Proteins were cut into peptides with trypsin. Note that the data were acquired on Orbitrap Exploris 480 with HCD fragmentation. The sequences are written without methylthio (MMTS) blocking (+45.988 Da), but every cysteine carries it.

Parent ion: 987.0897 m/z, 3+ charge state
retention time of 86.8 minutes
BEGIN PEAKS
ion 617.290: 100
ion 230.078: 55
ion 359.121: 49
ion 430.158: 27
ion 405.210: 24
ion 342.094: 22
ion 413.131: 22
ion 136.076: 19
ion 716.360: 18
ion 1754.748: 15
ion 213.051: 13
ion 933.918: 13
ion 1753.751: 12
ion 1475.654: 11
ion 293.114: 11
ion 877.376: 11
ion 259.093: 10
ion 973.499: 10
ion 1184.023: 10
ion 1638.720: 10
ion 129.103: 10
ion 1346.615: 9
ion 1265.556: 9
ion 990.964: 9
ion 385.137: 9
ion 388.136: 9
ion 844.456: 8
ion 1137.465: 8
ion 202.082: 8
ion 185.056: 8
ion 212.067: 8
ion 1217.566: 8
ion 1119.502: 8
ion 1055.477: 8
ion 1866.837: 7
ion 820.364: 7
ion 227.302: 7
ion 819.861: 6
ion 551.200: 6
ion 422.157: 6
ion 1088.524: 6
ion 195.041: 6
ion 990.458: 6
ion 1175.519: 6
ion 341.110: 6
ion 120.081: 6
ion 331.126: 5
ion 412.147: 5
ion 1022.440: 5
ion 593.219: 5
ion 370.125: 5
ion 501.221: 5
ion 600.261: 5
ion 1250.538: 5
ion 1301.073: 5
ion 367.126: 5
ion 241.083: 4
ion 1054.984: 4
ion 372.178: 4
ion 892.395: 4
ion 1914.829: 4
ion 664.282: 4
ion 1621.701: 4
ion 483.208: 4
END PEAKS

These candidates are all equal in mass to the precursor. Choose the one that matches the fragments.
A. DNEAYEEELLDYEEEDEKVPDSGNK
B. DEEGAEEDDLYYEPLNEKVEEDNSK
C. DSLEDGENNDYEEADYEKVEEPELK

Final answer: A, DNEAYEEELLDYEEEDEKVPDSGNK. Compare the matched b and y ions: 25 for A, 1 for B and 0 for C.

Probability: 99%
Fragment assignments: 617.290 is y6, 230.078 is b2, 359.121 is b3, 430.158 is b4, 405.210 is y4, 342.094 is b3-NH3, 413.131 is b4-NH3, 136.076 is immonium Y, 716.360 is y7, 1754.748 is y15 isotope, 213.051 is b2-NH3, 933.918 is y16++, 1753.751 is y15, 1475.654 is y13, 293.114 is internal-YE, 877.376 is y15++, 259.093 is internal-EE, 973.499 is y9, 1184.023 is y20++, 1638.720 is y14, 129.103 is y1-H2O, 1346.615 is y12, 1265.556 is y21++, 990.964 is y17++ isotope, 388.136 is internal-EEE, 844.456 is y8, 202.082 is a2, 212.067 is b2-H2O, 1217.566 is y11, 1119.502 is y19++, 1055.477 is y18++ isotope, 1866.837 is y16, 820.364 is y14++ isotope, 819.861 is y14++, 551.200 is internal-YEEE, 422.157 is internal-YEE, 1088.524 is y10, 990.458 is y17++, 1175.519 is y20-NH3++, 341.110 is b3-H2O, 331.126 is a3, 412.147 is b4-H2O, 593.219 is b5, 370.125 is internal-EEE-H2O, 501.221 is internal-EEEL, 600.261 is y6-NH3, 1301.073 is y22++, 241.083 is internal-EE-H2O, 1054.984 is y18++, 372.178 is internal-EEL, 1621.701 is y14-NH3